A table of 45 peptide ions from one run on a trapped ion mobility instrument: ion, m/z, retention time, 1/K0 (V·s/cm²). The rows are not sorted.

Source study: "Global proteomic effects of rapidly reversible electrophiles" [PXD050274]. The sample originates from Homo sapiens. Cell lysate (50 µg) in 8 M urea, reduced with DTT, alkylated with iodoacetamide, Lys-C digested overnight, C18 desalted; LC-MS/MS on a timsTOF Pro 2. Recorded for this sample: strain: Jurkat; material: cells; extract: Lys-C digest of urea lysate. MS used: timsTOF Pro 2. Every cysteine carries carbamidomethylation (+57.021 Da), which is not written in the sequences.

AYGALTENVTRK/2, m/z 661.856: 21.9 min, 1/K0 0.954
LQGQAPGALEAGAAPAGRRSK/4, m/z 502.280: 20.2 min, 1/K0 0.790
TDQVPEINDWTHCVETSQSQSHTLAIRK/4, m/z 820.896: 32.2 min, 1/K0 0.973
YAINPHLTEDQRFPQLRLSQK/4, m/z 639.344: 31.7 min, 1/K0 0.865
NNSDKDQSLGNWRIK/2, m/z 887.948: 24.8 min, 1/K0 1.063
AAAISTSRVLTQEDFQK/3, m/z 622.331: 28.0 min, 1/K0 0.865
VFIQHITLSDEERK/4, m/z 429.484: 27.2 min, 1/K0 0.738
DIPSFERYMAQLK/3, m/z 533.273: 40.6 min, 1/K0 0.805
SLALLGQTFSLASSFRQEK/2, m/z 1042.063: 43.8 min, 1/K0 1.269
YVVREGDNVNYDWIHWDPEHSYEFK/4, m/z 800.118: 37.9 min, 1/K0 0.980
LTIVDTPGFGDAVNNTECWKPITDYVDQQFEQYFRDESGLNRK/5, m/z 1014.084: 50.6 min, 1/K0 1.084
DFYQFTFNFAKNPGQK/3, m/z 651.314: 40.6 min, 1/K0 0.851
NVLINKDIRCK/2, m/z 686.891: 20.0 min, 1/K0 0.951
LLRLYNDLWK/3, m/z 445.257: 36.6 min, 1/K0 0.733
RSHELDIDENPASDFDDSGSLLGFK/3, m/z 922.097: 38.7 min, 1/K0 0.974
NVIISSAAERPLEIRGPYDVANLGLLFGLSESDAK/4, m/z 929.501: 48.6 min, 1/K0 1.115
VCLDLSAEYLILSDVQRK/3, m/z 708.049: 44.3 min, 1/K0 0.941
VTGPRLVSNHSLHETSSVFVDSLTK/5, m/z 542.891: 31.4 min, 1/K0 0.830
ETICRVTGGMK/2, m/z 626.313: 19.7 min, 1/K0 0.908
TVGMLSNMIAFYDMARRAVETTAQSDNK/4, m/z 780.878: 51.4 min, 1/K0 0.911
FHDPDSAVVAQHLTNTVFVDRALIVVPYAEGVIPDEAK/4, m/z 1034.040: 45.3 min, 1/K0 1.186
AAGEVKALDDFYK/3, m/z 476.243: 30.0 min, 1/K0 0.780
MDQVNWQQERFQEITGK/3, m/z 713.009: 32.1 min, 1/K0 0.858
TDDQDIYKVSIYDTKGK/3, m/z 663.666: 27.2 min, 1/K0 0.897
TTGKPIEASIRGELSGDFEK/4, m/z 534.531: 30.0 min, 1/K0 0.871
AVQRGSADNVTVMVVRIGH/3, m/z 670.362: 30.0 min, 1/K0 0.927
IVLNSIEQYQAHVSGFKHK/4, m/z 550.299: 29.6 min, 1/K0 0.812
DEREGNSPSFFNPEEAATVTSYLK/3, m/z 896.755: 43.0 min, 1/K0 0.987
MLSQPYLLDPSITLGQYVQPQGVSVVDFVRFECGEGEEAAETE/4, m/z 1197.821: 54.5 min, 1/K0 1.090
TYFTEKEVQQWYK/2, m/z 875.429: 32.4 min, 1/K0 1.081
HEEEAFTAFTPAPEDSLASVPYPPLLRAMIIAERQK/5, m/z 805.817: 48.2 min, 1/K0 1.031
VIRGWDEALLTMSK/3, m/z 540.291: 37.4 min, 1/K0 0.798
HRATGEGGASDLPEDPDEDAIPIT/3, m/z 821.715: 31.3 min, 1/K0 0.888
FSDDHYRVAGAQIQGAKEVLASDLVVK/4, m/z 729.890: 35.0 min, 1/K0 0.972
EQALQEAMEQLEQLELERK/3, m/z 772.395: 45.7 min, 1/K0 0.948
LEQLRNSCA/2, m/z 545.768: 18.8 min, 1/K0 0.834
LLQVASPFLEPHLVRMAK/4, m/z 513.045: 37.7 min, 1/K0 0.776
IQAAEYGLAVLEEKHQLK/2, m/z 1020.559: 33.9 min, 1/K0 1.252
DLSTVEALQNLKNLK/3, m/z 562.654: 38.5 min, 1/K0 0.880
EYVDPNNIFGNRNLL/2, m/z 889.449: 42.6 min, 1/K0 1.078
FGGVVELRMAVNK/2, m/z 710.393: 32.0 min, 1/K0 1.014
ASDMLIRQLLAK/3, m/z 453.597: 37.2 min, 1/K0 0.712
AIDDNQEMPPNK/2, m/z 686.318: 20.6 min, 1/K0 0.910
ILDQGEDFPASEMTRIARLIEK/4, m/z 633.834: 44.2 min, 1/K0 0.850
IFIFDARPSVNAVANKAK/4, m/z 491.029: 32.9 min, 1/K0 0.787